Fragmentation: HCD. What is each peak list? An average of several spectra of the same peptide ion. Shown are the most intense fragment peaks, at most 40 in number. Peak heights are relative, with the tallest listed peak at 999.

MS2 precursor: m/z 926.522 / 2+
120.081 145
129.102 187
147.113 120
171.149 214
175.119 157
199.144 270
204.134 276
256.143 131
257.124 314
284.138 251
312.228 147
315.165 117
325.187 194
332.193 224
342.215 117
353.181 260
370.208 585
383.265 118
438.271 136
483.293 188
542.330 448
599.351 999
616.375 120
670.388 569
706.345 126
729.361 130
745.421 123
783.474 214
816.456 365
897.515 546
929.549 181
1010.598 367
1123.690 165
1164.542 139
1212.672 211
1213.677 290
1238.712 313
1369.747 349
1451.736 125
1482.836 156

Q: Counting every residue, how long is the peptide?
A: A total of 18 residues.

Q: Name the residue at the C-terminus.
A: K = lysine.

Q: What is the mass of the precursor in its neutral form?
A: Mass (neutral) 1851.029 Da, computed as (m/z − 1.00728) × 2.

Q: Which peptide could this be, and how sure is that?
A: LNAALMDLINLAGPLQGK
Posterior probability: 0.99

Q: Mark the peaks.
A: 129.102 = y1-H2O, 147.113 = y1, 204.134 = y2, 257.124 = int NAA, 315.165 = y3-NH3, 332.193 = y3, 342.215 = a4, 353.181 = b4-NH3, 370.208 = b4, 483.293 = b5, 542.330 = y5, 599.351 = y6, 670.388 = y7, 729.361 = b7, 783.474 = y8, 897.515 = y9, 1010.598 = y10, 1123.690 = y11, 1238.712 = y12, 1369.747 = y13, 1482.836 = y14

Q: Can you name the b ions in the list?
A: b4, b5 and b7.

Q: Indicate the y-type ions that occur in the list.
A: y1, y2, y3, y5, y6, y7, y8, y9, y10, y11, y12, y13 and y14.

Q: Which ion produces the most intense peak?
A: The ion observed at m/z 599.351 is y6. It represents the last 6 residues (GPLQGK), charge 1+.

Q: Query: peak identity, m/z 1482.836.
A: The ion y14 gives the peak at m/z 1482.836; it corresponds to the last 14 residues (LMDLINLAGPLQGK), charge 1+.